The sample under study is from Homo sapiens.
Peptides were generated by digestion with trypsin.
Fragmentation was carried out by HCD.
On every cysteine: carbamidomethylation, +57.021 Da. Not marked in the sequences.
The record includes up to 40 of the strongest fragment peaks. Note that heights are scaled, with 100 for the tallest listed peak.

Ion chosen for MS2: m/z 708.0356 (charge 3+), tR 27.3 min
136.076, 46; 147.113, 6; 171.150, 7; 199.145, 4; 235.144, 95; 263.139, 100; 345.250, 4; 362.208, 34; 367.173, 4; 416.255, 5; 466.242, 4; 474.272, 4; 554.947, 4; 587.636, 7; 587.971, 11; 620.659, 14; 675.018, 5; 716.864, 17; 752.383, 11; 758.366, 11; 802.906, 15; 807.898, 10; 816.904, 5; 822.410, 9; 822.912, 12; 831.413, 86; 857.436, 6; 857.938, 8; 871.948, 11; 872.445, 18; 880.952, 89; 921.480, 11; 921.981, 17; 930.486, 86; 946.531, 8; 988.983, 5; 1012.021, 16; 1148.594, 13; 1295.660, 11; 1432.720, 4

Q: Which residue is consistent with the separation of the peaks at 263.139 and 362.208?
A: The spacing comes out at 99.069. That corresponds to valine (V), residue mass 99.068.

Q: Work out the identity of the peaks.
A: 147.113 -> y1 +K, 345.250 -> y3 +VV, 416.255 -> y7(2+), 946.531 -> y8 +D, 1148.594 -> y10 +SD, 1295.660 -> y11 +F, 1432.720 -> y12 +H, 716.864 -> y12(2+), 752.383 -> y13(2+) +A, 802.906 -> y14(2+) +T, 831.413 -> y15(2+) +G, 880.952 -> y16(2+) +V, 587.636 -> y16(3+), 930.486 -> y17(2+) +V, 620.659 -> y17(3+), 1012.021 -> y18(2+) +Y, 675.018 -> y18(3+), 263.139 -> b2 +VY, 362.208 -> b3 +V, 822.410 -> y15-18(2+), 871.948 -> y16-18(2+), 872.445 -> y16-17(2+), 921.480 -> y17-18(2+), 822.912 -> b15-18(2+), 235.144 -> a2, 171.150 -> int VV-28, 199.145 -> int VV, 367.173 -> int GTAH, 136.076 -> immonium Y, 587.971 -> y16(3+) 13C, 921.981 -> y17-18(2+) 13C

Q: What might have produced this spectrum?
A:
#1 VYVVGTAHFSDDSKRDVVK [secure, 99%]